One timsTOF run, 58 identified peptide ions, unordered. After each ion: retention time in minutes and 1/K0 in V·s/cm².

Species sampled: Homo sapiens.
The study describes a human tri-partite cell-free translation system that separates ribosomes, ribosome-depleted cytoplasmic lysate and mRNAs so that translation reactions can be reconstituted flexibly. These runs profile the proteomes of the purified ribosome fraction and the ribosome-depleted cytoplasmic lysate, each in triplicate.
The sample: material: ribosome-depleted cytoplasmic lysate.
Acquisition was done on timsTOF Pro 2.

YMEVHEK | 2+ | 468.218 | 12.1 min | 0.798
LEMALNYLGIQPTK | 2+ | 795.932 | 89.6 min | 1.053
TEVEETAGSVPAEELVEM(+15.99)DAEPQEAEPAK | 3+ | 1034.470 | 72.9 min | 1.052
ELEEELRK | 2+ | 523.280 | 21.2 min | 0.835
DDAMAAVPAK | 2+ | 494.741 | 31.8 min | 0.809
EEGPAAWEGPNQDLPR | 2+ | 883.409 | 60.1 min | 1.077
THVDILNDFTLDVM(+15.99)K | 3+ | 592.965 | 84.6 min | 0.876
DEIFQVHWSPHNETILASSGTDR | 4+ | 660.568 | 76.4 min | 0.940
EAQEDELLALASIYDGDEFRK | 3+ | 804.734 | 101.0 min | 1.038
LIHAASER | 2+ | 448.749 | 10.3 min | 0.803
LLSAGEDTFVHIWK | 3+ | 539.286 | 80.3 min | 0.839
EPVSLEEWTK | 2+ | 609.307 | 63.2 min | 0.903
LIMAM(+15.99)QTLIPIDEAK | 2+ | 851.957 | 86.3 min | 1.089
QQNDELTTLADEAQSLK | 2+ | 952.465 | 80.3 min | 1.128
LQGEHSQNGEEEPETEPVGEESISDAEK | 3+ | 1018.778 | 41.8 min | 0.979
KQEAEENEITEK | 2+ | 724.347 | 12.5 min | 0.938
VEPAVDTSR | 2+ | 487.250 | 18.7 min | 0.819
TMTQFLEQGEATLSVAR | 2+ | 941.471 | 87.3 min | 1.126
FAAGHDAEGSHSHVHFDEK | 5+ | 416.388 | 17.1 min | 0.748
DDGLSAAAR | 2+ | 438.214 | 19.9 min | 0.772
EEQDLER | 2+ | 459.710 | 11.6 min | 0.790
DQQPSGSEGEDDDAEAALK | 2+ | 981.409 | 34.2 min | 1.051
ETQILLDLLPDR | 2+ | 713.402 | 101.2 min | 0.967
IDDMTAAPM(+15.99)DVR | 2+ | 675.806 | 39.9 min | 0.929
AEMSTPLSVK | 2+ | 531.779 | 45.1 min | 0.854
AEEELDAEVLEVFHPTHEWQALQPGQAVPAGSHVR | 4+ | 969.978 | 92.2 min | 1.136
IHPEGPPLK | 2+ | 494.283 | 25.0 min | 0.815
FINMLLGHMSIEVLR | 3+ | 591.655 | 102.9 min | 0.861
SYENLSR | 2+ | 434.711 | 18.2 min | 0.752
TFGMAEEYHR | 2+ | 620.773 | 33.3 min | 0.943
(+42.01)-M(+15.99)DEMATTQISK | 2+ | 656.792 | 44.4 min | 0.967
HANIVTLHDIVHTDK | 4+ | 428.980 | 44.4 min | 0.745
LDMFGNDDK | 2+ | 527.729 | 46.6 min | 0.825
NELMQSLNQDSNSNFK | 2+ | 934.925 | 57.7 min | 1.124
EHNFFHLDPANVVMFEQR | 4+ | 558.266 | 86.3 min | 0.837
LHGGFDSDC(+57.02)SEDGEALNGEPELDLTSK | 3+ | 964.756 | 68.5 min | 1.024
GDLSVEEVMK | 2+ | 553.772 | 56.5 min | 0.872
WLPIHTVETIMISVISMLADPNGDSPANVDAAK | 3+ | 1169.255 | 106.9 min | 1.122
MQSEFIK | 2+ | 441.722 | 34.2 min | 0.792
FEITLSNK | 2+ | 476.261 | 55.9 min | 0.818
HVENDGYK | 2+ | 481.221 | 8.8 min | 0.816
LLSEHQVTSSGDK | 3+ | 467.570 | 19.3 min | 0.723
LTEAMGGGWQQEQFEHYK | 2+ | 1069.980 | 58.1 min | 1.174
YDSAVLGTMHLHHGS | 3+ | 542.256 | 42.6 min | 0.817
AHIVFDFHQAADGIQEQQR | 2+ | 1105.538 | 62.1 min | 1.250
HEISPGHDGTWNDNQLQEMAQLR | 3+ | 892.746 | 65.4 min | 0.984
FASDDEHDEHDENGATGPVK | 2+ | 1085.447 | 18.5 min | 1.177
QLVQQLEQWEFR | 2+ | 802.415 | 87.1 min | 1.036
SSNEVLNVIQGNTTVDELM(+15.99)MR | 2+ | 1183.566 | 96.7 min | 1.208
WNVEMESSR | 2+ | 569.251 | 42.2 min | 0.868
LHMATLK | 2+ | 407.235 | 23.9 min | 0.769
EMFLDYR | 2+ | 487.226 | 61.5 min | 0.841
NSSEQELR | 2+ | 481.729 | 10.7 min | 0.798
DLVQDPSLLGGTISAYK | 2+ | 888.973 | 88.7 min | 1.110
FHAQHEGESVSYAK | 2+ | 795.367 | 15.7 min | 1.042
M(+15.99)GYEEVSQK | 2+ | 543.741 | 15.5 min | 0.836
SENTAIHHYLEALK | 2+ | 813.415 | 52.7 min | 1.065
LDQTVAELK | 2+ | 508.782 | 39.0 min | 0.839